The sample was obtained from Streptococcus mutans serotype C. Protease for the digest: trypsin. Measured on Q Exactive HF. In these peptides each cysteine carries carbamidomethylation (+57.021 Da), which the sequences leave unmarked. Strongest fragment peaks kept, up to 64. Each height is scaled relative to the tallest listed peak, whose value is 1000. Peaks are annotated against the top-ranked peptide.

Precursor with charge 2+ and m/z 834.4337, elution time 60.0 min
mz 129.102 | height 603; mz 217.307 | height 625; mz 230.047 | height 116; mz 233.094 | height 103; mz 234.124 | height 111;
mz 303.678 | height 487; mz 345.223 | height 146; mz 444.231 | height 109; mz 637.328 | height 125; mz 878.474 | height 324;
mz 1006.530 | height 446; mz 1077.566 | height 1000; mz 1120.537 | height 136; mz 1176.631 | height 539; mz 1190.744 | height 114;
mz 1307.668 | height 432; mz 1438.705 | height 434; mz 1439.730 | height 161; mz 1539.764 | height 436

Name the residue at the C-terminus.
It is arginine (R).

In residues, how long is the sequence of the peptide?
The peptide has 14 residues.

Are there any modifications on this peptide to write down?
No reportable modification.

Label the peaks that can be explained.
| m/z | ion |
|---|---|
| 345.223 | y3 |
| 637.328 | y5 |
| 878.474 | y7 |
| 1006.530 | y8 |
| 1077.566 | y9 |
| 1176.631 | y10 |
| 1307.668 | y11 |
| 1438.705 | y12 |
| 1539.764 | y13 |
| 233.094 | int TM |

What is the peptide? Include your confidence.
KTMMVAQQLYEGIR (prob. 99%)